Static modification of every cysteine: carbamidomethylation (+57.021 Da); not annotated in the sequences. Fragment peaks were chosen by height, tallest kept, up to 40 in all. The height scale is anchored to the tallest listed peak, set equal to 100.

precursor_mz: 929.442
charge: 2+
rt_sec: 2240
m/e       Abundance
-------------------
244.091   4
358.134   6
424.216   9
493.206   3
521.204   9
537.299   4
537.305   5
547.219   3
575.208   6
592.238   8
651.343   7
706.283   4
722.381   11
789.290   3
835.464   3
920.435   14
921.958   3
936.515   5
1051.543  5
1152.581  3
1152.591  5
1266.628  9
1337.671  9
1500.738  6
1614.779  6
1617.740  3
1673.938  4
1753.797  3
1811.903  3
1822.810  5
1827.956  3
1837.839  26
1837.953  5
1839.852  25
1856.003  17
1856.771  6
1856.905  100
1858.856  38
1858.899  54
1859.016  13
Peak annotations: 424.216 = y3 +YNK, 537.305 = y4 +L, 651.343 = y5 +N, 722.381 = y6 +A, 835.464 = y7 +L, 936.515 = y8 +T, 1051.543 = y9 +D, 1152.591 = y10 +T, 1266.628 = y11 +N, 1337.671 = y12 +A, 1500.738 = y13 +Y, 1614.779 = y14 +N, 244.091 = b2 +NE, 358.134 = b3 +N, 521.204 = b4 +Y, 592.238 = b5 +A, 706.283 = b6 +N, 575.208 = b5-NH3, 493.206 = a4, 920.435 = prec-H2O++
Shortlist: {"NENYANTDTLANLYNK": "almost certain"}
Modifications: none
Molecular formula: C79H120N22O30
Theoretical neutral mass: 1856.8541 Da
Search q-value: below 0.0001
Neutral mass: 1856.869 Da
Residues the ladder does not order: N1-E2, Y14-K16

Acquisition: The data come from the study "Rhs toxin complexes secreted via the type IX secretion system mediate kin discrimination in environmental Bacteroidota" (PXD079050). The sample is from Chryseobacterium nematophagum. Sample details: material: culture supernatant (secreted proteins); time: overnight culture; extract: TCA precipitation. Enzymatic digestion was performed using trypsin. Instrument of acquisition: timsTOF HT.